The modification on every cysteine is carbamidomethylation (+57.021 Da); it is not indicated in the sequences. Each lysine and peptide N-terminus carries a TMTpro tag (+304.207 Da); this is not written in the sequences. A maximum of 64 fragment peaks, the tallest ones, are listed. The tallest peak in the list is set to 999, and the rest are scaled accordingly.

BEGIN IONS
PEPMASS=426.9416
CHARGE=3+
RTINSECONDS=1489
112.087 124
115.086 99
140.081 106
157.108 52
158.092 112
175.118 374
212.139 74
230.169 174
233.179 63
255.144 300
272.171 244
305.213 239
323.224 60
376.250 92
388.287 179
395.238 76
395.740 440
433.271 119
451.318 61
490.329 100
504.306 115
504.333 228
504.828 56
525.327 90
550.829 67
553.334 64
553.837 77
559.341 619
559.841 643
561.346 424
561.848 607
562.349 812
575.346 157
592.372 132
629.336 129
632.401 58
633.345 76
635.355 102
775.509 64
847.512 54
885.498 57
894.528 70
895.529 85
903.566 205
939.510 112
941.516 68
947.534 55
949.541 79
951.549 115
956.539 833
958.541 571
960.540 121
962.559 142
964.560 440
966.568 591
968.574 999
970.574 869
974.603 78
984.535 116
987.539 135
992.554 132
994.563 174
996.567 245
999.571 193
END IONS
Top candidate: AGAAKPR, probability 0.90
PTMs: only the fixed ones
Molecular formula: C44[13C]14H101N13[15N]4O14
Theoretical neutral mass: 1277.8065 Da
Explained intensity: 16%
Cleavages seen: 6 of 6
Organism: Homo sapiens
Order taken from the database: none
Fragment matches:
* 175.118 = y1
* 255.144 = y2-NH3
* 272.171 = y2
* 305.213 = whole tag
* 903.566 = y6
* 575.346 = b4
* 112.087 = immonium R-NH3
* 433.271 = b2
* 504.306 = b3
* 158.092 = y1-NH3
* 376.250 = b1
* 775.509 = y4
* 157.108 = y1-H2O

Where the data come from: Material from Homo sapiens was analysed. Cleaved with trypsin. For these measurements the instrument was Orbitrap Exploris 480 and fragmentation was done by HCD.